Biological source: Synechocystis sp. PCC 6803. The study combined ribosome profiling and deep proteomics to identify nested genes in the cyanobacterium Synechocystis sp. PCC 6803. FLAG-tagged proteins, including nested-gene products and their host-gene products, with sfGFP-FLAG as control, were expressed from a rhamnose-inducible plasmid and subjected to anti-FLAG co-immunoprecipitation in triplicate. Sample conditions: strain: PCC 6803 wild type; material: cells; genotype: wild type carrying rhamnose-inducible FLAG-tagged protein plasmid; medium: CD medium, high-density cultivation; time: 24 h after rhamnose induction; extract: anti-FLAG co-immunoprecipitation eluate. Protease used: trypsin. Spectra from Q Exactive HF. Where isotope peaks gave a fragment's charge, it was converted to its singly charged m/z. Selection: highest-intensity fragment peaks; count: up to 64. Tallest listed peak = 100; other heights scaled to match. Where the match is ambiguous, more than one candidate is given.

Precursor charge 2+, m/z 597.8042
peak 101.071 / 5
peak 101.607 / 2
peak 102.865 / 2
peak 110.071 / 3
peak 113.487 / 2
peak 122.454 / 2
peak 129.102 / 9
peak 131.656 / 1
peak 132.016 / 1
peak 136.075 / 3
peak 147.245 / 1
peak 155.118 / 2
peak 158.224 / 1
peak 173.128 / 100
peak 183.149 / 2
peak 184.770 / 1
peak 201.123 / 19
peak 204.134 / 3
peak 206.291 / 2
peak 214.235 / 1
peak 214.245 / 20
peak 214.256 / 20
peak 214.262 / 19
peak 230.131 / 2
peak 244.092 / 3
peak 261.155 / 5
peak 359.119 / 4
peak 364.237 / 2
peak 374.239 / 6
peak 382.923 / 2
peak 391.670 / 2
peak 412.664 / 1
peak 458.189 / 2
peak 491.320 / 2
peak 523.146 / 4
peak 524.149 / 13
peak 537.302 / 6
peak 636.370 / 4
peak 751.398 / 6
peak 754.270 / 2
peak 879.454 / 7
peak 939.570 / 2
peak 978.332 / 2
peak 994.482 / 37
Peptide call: TVDGADVYLGGK
Confidence: 0.99
Modifications: none
Formula: C52H83N13O19
Explained intensity: 64%
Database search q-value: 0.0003
Protein's organism: Synechocystis sp.
Measured neutral mass: 1193.594 Da
Residues whose order the peaks leave open: T1-V2, G4-A5, G11-K12
Identified fragments:
129.10	y1-H2O+
136.08	immonium Y
173.13	a2+
201.12	b2+
204.13	y2+
244.09	int. DGA
261.16	y3+
359.12	int. DGAD
374.24	y4+
537.30	y5+
636.37	y6+
751.40	y7+
879.45	y9+
994.48	y10+